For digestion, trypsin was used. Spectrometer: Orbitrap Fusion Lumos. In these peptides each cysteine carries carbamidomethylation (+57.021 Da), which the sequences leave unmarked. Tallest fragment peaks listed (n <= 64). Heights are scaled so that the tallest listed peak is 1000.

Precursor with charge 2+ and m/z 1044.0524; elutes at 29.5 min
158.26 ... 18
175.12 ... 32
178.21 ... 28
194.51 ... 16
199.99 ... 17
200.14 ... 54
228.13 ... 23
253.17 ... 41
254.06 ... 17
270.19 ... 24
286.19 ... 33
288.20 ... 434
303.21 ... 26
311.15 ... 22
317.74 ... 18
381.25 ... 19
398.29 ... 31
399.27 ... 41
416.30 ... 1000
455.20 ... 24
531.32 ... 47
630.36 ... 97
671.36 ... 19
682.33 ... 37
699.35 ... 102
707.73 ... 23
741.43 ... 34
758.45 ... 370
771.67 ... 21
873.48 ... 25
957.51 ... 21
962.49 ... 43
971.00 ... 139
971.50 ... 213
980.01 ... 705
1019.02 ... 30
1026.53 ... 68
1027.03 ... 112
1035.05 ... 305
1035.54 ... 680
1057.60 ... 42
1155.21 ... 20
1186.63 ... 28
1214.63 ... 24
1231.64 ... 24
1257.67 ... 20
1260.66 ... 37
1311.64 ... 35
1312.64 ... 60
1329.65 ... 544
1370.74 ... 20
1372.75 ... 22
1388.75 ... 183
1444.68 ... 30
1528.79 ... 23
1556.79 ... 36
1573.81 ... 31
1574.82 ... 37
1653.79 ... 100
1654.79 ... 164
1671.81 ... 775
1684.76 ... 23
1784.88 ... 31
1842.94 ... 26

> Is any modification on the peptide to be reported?
No.

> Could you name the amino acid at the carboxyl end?
The residue is lysine (K).

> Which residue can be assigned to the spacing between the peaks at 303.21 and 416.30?
The step is 113.09; leucine or isoleucine (L/I) has residue mass 113.08 and matches it.

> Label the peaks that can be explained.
[(303.21, "y2+ +RK"), (416.30, "y3+ +I"), (531.32, "y4+ +D"), (758.45, "y6+ +NL"), (873.48, "y7+ +D"), (1057.60, "y9+ +AI"), (1388.75, "y12+ +PSF"), (228.13, "b2+ +QV"), (699.35, "b8+"), (1214.63, "b13+"), (1329.65, "b14+ +D"), (1556.79, "b16+ +NL"), (1671.81, "b17+ +D"), (1784.88, "b18+ +I"), (971.00, "b19++ +R"), (286.19, "y2-NH3+"), (398.29, "y3-H2O+"), (399.27, "y3-NH3+"), (741.43, "y6-NH3+"), (1370.74, "y12-H2O+"), (1842.94, "y18-NH3+"), (682.33, "b8-NH3+"), (1311.64, "b14-H2O+"), (1312.64, "b14-NH3+"), (1653.79, "b17-H2O+"), (1654.79, "b17-NH3+"), (962.49, "b19-NH3++"), (200.14, "a2+"), (671.36, "a8+"), (1186.63, "a13+"), (1528.79, "a16+"), (1035.05, "precursor-H2O++"), (1035.54, "precursor-NH3++"), (270.19, "IR internal"), (971.50, "b19++ 13C")]

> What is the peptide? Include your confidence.
QVSGGGGRPSFAIDNLDIRK, 99%

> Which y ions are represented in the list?
y2, y3, y4, y6, y7, y9 and y12.

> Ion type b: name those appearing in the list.
b2, b8, b13, b14, b16, b17, b18 and b19.

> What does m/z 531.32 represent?
The annotation at m/z 531.32 is y4+, which stands for the last 4 residues (DIRK), charge 1+.

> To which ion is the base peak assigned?
The annotation at m/z 416.30 is y3+, which stands for the last 3 residues (IRK), charge 1+.